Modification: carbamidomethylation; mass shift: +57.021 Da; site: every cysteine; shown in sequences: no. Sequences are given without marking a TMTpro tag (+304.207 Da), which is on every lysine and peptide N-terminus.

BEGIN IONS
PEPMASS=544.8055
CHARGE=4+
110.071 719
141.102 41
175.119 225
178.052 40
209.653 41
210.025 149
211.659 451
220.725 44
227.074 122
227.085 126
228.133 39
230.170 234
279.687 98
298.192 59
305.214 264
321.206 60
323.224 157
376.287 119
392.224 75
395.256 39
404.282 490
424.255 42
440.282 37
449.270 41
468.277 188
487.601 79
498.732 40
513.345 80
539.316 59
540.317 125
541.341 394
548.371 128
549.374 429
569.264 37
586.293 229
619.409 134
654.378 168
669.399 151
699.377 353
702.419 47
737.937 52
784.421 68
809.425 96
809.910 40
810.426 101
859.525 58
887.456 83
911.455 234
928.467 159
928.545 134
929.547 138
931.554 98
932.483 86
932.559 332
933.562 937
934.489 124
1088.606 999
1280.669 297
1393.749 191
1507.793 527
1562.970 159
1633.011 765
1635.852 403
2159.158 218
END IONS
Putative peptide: VHQNLVNRPDLPANER
Match probability: 99%
Modifications: only the fixed ones | Molecular formula: C87[13C]7H155N29[15N]2O28 | Theoretical neutral mass: 2175.1833 Da | Precursor error: +4.4 ppm | Explained intensity: 39% | Cleavages seen: 9 of 15 | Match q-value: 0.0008 | Measured neutral mass: 2175.193 Da | Stretches of unproven order: V6-R8, P9-D10, P12-E15
Peaks accounted for: 110.071 is imm H, 1507.793 is y13, 404.282 is b1, 1635.852 is y14, 541.341 is b2, 699.377 is y6, 1280.669 is y11, 305.214 is cleaved tag, 911.455 is y8, 586.293 is y5, 175.119 is y1, 1393.749 is y12, 669.399 is b3, 376.287 is a1, 809.425 is y14-H2O^2, 513.345 is a2, 392.224 is b4^2, 809.910 is y14-NH3^2, 569.264 is y5-NH3

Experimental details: Digestion: trypsin. Recorded on Orbitrap Exploris 480. The peak lists were processed by MaxQuant, which moves fragments of known charge to their 1+ m/z.